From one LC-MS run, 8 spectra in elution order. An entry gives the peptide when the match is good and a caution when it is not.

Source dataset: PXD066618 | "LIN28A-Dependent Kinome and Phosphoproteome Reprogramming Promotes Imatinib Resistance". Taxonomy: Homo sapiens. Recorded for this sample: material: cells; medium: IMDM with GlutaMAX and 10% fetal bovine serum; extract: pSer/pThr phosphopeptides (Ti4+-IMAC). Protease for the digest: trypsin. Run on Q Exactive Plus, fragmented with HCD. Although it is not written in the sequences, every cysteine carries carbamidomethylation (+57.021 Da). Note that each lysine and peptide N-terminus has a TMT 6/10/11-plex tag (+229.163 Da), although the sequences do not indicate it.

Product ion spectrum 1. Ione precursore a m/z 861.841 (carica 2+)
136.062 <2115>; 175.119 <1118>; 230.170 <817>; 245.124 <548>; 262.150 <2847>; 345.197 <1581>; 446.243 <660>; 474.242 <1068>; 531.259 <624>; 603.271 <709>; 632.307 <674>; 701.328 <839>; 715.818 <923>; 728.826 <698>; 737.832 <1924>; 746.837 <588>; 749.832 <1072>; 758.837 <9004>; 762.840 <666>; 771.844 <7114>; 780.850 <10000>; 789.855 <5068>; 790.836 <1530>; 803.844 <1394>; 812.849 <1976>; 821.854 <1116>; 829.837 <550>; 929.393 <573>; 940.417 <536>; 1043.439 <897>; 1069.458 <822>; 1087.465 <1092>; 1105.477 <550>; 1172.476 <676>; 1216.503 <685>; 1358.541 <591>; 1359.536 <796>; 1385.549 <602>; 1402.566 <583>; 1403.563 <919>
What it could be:
* DEGTS[Phospho]QEEM[Oxidation]ESR, highly likely, 95%
Modifications: phosphorylation on S5 and oxidation on M9 | Matched intensity: 23%
Peaks accounted for: y1 = 175.119; intact tag = 230.170; y2-NH3 = 245.124; y2 = 262.150; b1 = 345.197; a2 = 446.243; b2 = 474.242; b3 = 531.259; y5-CH4SO = 603.271; b4 = 632.307; b5-H3PO4 = 701.328; precursor-H3PO4²⁺ = 812.849; precursor-CH4SO²⁺ = 829.837; b8-H3PO4 = 1087.465

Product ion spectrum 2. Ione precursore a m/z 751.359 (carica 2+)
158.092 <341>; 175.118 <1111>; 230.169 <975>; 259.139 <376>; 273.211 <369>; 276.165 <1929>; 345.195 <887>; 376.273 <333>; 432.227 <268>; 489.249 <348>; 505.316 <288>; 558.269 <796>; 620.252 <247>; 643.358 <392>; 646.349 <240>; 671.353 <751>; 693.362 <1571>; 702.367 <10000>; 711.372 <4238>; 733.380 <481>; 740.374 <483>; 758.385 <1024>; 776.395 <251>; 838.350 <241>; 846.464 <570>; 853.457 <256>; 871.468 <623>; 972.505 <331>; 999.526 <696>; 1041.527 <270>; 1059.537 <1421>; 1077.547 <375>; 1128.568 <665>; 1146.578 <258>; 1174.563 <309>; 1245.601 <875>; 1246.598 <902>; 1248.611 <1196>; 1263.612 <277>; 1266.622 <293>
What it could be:
* DSGS[Phospho]ISLQETR, almost certain, 99%
Modifications: phosphorylation on S4 | Matched intensity: 65%
Peaks accounted for: y1-NH3 = 158.092; y1 = 175.118; intact tag = 230.169; y2-NH3 = 259.139; y2 = 276.165; b1 = 345.195; b2 = 432.227; b3 = 489.249; b4-H3PO4 = 558.269; y5 = 646.349; b5-H3PO4 = 671.353; precursor-H3PO4²⁺ = 702.367; y6 = 733.380; b6-H3PO4 = 758.385; b6-H2O = 838.350; y7 = 846.464; b7-H3PO4 = 871.468; y9-H3PO4 = 972.505; b8-H3PO4 = 999.526; y10-H3PO4 = 1059.537; b9-H3PO4 = 1128.568

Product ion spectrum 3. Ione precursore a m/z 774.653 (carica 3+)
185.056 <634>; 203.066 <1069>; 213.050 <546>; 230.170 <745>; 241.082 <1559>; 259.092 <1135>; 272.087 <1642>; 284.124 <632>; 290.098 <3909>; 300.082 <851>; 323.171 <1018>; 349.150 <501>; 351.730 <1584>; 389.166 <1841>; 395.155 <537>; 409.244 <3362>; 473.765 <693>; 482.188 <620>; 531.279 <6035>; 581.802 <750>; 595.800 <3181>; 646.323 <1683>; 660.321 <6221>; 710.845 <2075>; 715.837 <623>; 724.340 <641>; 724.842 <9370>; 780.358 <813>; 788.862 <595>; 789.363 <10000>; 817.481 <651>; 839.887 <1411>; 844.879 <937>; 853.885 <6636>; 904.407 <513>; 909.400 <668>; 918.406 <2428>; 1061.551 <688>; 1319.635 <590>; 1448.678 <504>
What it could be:
* KDDEDEEEEEEVS[Phospho]DS, more likely than not, 75%
* KDDEDEEEEEEVSDS[Phospho], less likely, 20%
Peaks accounted for (best match): y2-H2O = 203.066; intact tag = 230.170; int(EE-H2O) = 241.082; int(EE) = 259.092; y3-H3PO4 = 290.098; b2²⁺ = 351.730; y4-H3PO4 = 389.166; b3²⁺ = 409.244; b4²⁺ = 473.765; b5²⁺ = 531.279; b6²⁺ = 595.800; b7²⁺ = 660.321; b8-H2O²⁺ = 715.837; b8²⁺ = 724.842; b9-H2O²⁺ = 780.358; b9²⁺ = 789.363; b3 = 817.481; b10-H2O²⁺ = 844.879; b10²⁺ = 853.885; b11-H2O²⁺ = 909.400; b11²⁺ = 918.406; b5 = 1061.551; b7 = 1319.635; b8 = 1448.678

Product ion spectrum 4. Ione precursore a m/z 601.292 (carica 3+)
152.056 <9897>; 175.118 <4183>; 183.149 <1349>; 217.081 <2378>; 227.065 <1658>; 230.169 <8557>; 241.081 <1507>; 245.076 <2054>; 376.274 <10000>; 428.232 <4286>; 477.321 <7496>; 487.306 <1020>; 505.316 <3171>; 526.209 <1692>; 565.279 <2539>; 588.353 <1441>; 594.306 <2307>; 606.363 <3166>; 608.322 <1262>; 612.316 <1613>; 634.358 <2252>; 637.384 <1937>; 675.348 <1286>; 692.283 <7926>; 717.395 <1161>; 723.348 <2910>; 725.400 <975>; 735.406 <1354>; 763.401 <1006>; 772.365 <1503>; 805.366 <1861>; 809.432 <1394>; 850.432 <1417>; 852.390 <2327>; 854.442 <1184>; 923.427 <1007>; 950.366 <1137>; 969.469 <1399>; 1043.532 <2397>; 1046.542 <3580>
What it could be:
* ES[Phospho]PSLEDEETK, highly likely, 90%
Modifications: phosphorylation on S2 | Matched intensity: 55%
Peaks accounted for: int(ED-CO) = 217.081; int(ED-H2O) = 227.065; intact tag = 230.169; int(ED) = 245.076; y1 = 376.274; b2-H3PO4 = 428.232; y2 = 477.321; b2 = 526.209; y3-H2O = 588.353; y3 = 606.363; b4-H3PO4 = 612.316; b4-H2O = 692.283; y4-H2O = 717.395; b5-H3PO4 = 725.400; y4 = 735.406; b5-H2O = 805.366; y5 = 850.432; b6-H3PO4 = 854.442; b7-H3PO4 = 969.469

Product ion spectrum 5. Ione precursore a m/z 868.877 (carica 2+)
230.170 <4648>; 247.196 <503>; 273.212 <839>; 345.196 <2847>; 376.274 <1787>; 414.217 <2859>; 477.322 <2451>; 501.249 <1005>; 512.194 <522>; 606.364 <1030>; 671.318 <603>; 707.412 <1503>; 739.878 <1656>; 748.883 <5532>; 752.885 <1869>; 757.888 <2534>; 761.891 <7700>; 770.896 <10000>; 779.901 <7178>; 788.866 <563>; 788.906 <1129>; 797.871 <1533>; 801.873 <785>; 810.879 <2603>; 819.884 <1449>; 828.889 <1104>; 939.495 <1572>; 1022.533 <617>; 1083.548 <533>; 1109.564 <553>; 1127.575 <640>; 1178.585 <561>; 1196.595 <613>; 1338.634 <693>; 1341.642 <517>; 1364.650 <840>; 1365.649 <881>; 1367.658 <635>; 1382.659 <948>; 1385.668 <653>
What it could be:
* DS[Phospho]STS[Phospho]YTETK, highly likely, 90%
* DS[Phospho]ST[Phospho]SYTETK, less likely, 5%
Modifications: phosphorylation on S2 and phosphorylation on S5 | Matched intensity: 29%
Peaks accounted for (best match): intact tag = 230.170; b1 = 345.196; y1 = 376.274; b2-H3PO4 = 414.217; y2 = 477.322; b3-H3PO4 = 501.249; b2 = 512.194; y3 = 606.364; y4 = 707.412; precursor-H3PO4²⁺ = 819.884; y6-H3PO4 = 939.495; y8-H3PO4 = 1127.575

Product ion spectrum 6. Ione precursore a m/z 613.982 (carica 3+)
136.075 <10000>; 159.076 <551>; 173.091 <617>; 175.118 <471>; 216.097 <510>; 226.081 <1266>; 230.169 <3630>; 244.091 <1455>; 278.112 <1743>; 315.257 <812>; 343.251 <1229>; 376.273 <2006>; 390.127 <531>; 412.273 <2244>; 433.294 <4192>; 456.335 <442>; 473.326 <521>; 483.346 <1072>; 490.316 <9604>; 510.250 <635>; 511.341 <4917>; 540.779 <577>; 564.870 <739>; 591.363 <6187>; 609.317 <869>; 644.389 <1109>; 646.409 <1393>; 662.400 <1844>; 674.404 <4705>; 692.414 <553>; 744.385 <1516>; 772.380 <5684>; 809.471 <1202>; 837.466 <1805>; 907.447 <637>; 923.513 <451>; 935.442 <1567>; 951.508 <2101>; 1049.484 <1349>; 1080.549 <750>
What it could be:
* IS[Phospho]VYYNEATGGK, almost certain, 99%
Modifications: phosphorylation on S2 | Matched intensity: 90%
Peaks accounted for: imm Y = 136.075; int(TG) = 159.076; int(AT) = 173.091; int(TGG) = 216.097; int(NE-H2O) = 226.081; intact tag = 230.169; int(NE) = 244.091; int(YN) = 278.112; a1 = 315.257; b1 = 343.251; y1 = 376.273; b2-H3PO4 = 412.273; y2 = 433.294; y3 = 490.316; b2 = 510.250; b3-H3PO4 = 511.341; y4 = 591.363; b3 = 609.317; y5-H2O = 644.389; y5 = 662.400; b4-H3PO4 = 674.404; a4 = 744.385; b4 = 772.380; b5-H3PO4 = 837.466; a5 = 907.447; b5 = 935.442; b6-H3PO4 = 951.508; b6 = 1049.484; b7-H3PO4 = 1080.549

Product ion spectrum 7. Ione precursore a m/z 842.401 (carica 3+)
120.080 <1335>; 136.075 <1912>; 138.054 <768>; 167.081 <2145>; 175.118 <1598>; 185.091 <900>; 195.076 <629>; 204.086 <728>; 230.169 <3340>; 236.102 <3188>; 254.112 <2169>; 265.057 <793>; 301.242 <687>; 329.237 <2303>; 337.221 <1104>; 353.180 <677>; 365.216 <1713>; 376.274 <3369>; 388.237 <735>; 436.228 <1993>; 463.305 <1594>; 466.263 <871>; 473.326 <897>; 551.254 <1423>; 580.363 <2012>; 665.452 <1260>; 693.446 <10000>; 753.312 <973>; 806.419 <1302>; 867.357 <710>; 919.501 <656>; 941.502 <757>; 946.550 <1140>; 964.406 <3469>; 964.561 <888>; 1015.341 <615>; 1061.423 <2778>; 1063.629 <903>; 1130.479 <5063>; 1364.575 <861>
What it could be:
* VPPGLPSSVYAPS[Phospho]PNSDDFNR, almost certain, 99%
Modifications: phosphorylation on S13 | Matched intensity: 67%
Peaks accounted for: imm F = 120.080; imm Y = 136.075; int(PS-H2O) = 167.081; y1 = 175.118; int(PS) = 185.091; intact tag = 230.169; int(PS[Phospho]) = 265.057; a1 = 301.242; b1 = 329.237; int(PPGL) = 365.216; y3 = 436.228; y4 = 551.254; b4 = 580.363; a5 = 665.452; b5 = 693.446; y6 = 753.312; y7 = 867.357; b8-H2O = 946.550; y8 = 964.406; b8 = 964.561; b9 = 1063.629; y10-H3PO4 = 1130.479; y12-H3PO4 = 1364.575

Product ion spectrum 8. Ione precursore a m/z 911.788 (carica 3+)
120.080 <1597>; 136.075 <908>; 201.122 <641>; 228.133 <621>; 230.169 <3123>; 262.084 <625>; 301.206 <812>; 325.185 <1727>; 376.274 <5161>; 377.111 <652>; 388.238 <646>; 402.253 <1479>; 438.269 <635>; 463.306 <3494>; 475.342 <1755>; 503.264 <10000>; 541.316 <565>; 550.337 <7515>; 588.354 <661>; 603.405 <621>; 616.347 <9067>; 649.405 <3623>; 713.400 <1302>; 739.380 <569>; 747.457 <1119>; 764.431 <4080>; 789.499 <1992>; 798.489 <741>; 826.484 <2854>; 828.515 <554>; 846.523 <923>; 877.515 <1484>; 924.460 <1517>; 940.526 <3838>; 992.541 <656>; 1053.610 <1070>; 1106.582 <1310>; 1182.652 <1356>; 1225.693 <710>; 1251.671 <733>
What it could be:
* FIIGSVS[Phospho]EDNSEDEISNLVK, more likely than not, 70%
* FIIGSVSEDNS[Phospho]EDEISNLVK, less likely, 20%
Peaks accounted for (best match): imm F = 120.080; intact tag = 230.169; y1 = 376.274; y2 = 475.342; b3 = 603.405; b5 = 747.457; y5 = 789.499; b6-H2O = 828.515; b6 = 846.523